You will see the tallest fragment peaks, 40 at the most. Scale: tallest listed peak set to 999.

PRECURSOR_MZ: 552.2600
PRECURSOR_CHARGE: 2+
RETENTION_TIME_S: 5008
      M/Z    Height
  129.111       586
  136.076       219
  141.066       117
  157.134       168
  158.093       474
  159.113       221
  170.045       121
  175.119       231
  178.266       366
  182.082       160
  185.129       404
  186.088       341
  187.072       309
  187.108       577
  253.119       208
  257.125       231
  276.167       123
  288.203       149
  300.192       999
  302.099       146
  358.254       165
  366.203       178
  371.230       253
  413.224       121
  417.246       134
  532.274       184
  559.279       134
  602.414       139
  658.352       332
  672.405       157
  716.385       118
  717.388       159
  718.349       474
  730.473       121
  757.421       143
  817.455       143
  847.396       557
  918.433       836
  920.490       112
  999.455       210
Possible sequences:
* NAAEWDELR [0.99]
Mods: none
Error: +1.0 ppm
Backbone bonds with an ion: 7 of 8
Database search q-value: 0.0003
Protein match: Probable methyltransferase transcriptional regulator protein, ArsR family (RHE_CH02872, Q2K696)
Protein positions: 128-136
Fragment ions:
y7+: 918.433
y6+: 847.396
a2+: 158.093
y5+: 718.349
b2+: 186.088
y1+: 175.119
b3+: 257.125
y4+: 532.274
y2+: 288.203
y3+: 417.246

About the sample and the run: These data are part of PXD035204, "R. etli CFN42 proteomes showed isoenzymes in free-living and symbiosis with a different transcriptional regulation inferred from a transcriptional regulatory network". Taxon: Rhizobium etli CFN 42. Proteolysis: trypsin. The instrument was LTQ, and the fragmentation method was HCD.